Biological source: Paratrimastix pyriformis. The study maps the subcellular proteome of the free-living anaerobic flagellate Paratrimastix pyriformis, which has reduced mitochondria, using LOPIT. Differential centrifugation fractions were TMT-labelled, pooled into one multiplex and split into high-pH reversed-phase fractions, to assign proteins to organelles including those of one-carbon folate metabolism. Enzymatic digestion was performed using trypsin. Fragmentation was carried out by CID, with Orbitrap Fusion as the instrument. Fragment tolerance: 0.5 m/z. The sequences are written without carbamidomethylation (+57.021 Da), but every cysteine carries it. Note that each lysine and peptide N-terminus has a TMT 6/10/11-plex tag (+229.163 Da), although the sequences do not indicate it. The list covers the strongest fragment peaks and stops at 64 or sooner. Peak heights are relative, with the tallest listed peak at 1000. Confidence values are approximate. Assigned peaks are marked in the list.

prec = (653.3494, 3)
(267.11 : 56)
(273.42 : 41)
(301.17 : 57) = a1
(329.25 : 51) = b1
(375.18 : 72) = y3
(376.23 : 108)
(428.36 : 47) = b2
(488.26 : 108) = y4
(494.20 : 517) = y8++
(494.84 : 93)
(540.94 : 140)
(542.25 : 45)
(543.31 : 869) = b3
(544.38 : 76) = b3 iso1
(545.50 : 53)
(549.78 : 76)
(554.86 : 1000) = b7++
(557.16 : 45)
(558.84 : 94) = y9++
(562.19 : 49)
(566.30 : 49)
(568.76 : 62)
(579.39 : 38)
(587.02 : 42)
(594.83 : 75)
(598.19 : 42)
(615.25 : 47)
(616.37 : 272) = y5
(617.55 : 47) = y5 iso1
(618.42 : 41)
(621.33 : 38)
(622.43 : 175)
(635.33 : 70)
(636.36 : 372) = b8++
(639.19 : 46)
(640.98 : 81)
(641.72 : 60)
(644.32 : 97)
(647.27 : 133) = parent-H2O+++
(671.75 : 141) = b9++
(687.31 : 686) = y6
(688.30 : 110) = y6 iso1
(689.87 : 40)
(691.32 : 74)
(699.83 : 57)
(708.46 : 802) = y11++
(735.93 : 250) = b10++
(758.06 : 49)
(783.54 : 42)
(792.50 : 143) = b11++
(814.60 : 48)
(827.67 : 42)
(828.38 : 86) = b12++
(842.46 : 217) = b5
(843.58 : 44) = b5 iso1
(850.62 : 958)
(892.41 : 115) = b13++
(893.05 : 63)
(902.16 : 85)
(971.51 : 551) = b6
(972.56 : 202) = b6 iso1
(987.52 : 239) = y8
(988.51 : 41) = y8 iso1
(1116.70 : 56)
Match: VVDLWEHYAQLAER [0.99]
Elemental formula: C87[13C]4H137N22[15N]O25
Explained intensity: 70%
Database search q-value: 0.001
Source protein: urocanate hydratase (PAPYR_5116, A0ABQ8UQS3)
Protein positions: 317-330
Protein's organism: Paratrimastix pyriformis
Measured neutral mass: 1957.026 Da